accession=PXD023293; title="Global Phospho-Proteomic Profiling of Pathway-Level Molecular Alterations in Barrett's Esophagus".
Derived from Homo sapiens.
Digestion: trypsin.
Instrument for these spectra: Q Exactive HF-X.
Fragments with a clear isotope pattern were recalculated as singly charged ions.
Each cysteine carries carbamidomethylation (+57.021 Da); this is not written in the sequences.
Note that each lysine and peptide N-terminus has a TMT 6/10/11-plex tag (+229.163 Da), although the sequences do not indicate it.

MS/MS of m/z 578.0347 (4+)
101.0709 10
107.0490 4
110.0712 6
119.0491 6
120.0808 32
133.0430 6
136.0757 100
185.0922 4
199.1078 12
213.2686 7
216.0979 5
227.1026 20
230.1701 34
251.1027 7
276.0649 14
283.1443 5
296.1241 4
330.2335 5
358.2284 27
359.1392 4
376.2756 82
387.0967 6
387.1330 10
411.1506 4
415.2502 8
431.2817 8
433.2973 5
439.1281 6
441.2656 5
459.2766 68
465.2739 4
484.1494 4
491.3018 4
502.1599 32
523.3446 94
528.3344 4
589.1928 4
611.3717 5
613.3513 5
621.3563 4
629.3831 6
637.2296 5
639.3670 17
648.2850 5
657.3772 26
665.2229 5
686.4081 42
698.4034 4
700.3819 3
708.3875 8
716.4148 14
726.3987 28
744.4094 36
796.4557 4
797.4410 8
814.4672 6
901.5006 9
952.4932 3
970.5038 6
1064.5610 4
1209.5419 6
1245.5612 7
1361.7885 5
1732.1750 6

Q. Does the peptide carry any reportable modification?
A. No reportable modification.

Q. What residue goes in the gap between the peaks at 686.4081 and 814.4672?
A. Gap: 128.0591 | Match: glutamine (Q) | Residue mass: 128.0586

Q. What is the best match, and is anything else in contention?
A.
1) QTPTSPECDYSQYFK (very high)

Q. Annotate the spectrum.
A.
immonium Y 136.0757
y2 523.3446
y1 376.2756
b2 459.2766
y3 686.4081
b5 744.4094
tag ion 230.1701
immonium F 120.0808
internal PECD 502.1599
b5-18 726.3987
b1 358.2284
b4 657.3772
internal PE 227.1026
b4-18 639.3670
internal CD 276.0649
a5 716.4148
internal TP 199.1078
internal PEC 387.1330
immonium Q 101.0709
y5 901.5006
a2 431.2817
y4-17 797.4410
internal YS 251.1027
b9 1245.5612
internal CDY 439.1281
y4 814.4672
immonium C(cam) 133.0430
a4 629.3831
b7 970.5038
a1 330.2335
internal PECDY 665.2229
b2-18 441.2656
internal SQ 216.0979
a3 528.3344
y4-18 796.4557
y6 1064.5610
internal SP 185.0922
b7-18 952.4932

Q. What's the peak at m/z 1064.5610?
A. For m/z 1064.5610, the assignment is y6: the last 6 residues (YSQYFK), charge 1+.

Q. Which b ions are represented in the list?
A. b1, b2, b4, b5, b7 and b9.